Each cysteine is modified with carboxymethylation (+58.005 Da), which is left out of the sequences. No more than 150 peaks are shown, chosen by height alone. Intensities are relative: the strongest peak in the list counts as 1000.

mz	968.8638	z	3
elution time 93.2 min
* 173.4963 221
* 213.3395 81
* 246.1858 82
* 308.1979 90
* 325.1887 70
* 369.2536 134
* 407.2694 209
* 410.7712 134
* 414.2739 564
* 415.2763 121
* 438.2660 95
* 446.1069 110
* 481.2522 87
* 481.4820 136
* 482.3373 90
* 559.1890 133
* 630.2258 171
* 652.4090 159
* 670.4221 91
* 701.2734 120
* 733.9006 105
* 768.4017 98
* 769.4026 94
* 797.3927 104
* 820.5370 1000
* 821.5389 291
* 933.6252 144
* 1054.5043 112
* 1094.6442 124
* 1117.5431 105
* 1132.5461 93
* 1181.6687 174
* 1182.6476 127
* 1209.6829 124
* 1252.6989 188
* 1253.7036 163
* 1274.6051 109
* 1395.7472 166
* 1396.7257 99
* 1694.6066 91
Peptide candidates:
- LIAALSTPSQQVQESVASCLPPLVPAVK (prob. 0.90)
Modifications: only the fixed ones | Formula: C129H218N32O41S | Share of listed intensity explained: 61% | Bonds covered: 11 of 27
Labelled peaks:
820.54 y8+
414.27 y4+
821.54 y8+ iso1
407.27 internal PPLV
1252.70 y12+
1181.67 y11+
1253.70 y12+ iso1
652.41 b7-H2O+
933.63 y9+
369.25 b4+
410.77 y8++
1094.64 y10+
1209.68 b12+
415.28 y4+ iso1
670.42 b7+
308.20 internal LPP
482.34 b5+
246.19 y2+

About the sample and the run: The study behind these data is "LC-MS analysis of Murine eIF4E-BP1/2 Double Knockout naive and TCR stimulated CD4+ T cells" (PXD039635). The sample material stems from Mus musculus. Sorted naive CD4+ T cells lysed in RIPA, run into a stacking gel band, reduced, alkylated, trypsin digested; nanoLC (C18, 3 h gradient) on Orbitrap Fusion, HCD. Sample details: material: CD4+ T cells. Digestion of the proteins employed trypsin. Instrument used: Orbitrap Fusion.